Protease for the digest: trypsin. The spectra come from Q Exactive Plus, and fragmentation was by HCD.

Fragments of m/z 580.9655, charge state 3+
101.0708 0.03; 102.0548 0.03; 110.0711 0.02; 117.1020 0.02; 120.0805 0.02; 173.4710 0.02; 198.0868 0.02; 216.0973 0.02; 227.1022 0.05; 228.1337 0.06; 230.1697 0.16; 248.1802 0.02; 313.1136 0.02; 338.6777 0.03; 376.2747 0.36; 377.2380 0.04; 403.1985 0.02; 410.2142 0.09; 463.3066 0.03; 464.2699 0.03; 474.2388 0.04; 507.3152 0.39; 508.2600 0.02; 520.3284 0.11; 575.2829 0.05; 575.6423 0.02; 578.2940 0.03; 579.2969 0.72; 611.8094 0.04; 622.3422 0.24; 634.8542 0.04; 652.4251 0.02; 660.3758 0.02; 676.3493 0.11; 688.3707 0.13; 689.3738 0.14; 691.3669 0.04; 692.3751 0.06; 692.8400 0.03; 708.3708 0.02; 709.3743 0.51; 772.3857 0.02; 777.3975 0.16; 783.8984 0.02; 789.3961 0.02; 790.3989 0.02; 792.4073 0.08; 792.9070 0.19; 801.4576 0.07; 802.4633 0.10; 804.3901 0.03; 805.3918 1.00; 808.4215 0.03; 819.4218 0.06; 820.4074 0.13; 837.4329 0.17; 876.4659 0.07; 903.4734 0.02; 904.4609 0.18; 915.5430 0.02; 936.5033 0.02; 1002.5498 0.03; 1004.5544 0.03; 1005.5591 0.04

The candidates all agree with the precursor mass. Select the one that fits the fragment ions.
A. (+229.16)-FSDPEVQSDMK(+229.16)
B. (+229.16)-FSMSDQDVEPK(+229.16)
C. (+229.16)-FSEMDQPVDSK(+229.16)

(+229.16)-FSDPEVQSDMK(+229.16), option A. Matched fragment ions of the b and y series: 12 for A, 3 for B and 4 for C.

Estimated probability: 99%
Explained peaks:
* 101.0708 = immonium Q
* 102.0548 = immonium E
* 120.0805 = immonium F
* 198.0868 = int QS-H2O
* 216.0973 = int QS
* 227.1022 = int PE
* 228.1337 = int VQ
* 230.1697 = tag ion
* 376.2747 = y1
* 377.2380 = b1
* 410.2142 = y5-H2O²⁺
* 464.2699 = b2
* 507.3152 = y2
* 579.2969 = b3
* 622.3422 = y3
* 676.3493 = b4
* 691.3669 = y4-H2O
* 709.3743 = y4
* 777.3975 = a5
* 805.3918 = b5
* 819.4218 = y5-H2O
* 820.4074 = y5-NH3
* 837.4329 = y5
* 876.4659 = a6
* 904.4609 = b6
* 936.5033 = y6